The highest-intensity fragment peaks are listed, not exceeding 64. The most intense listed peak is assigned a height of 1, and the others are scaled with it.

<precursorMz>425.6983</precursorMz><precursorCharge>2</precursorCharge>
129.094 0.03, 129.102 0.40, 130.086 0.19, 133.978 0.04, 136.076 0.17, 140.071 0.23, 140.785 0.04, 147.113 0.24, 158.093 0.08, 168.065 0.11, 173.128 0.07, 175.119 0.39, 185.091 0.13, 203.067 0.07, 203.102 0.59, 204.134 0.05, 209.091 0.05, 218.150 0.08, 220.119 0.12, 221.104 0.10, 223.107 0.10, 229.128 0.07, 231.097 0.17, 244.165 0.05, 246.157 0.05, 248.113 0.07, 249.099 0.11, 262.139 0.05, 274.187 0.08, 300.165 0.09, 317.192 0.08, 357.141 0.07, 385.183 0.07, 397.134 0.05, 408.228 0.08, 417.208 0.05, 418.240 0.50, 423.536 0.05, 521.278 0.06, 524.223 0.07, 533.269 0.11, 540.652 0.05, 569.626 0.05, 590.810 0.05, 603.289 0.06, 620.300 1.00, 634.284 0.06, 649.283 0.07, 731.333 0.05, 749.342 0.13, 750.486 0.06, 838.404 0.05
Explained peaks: 175.119 y1, 246.157 y2, 317.192 y3, 418.240 y4, 533.269 y5, 620.300 y6, 749.342 y7, 231.097 b2, 158.093 y1-NH3, 229.128 y2-NH3, 300.165 y3-NH3, 731.333 y7-H2O, 203.102 a2, 203.067 internal SD
Putative IDs:
1. TESDTAAR - 0.99
Theoretical neutral mass: 849.3828 Da
Explained intensity: 50%
Bond coverage: 7 of 7
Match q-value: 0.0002
From protein: Rho-associated protein kinase 2 (ROCK2, O75116)
Residues: 573-580
Species: Homo sapiens

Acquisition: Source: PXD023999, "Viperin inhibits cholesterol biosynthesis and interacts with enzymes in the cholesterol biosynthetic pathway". The biological source of the sample is Homo sapiens. Sample conditions: strain: HEK293T; material: cells; genotype: 3x-FLAG-viperin overexpression; treatment: anti-FLAG pull-down; extract: anti-FLAG immunoprecipitation. Enzymatic digestion was performed using trypsin. MS/MS on Orbitrap Fusion, fragmentation by HCD.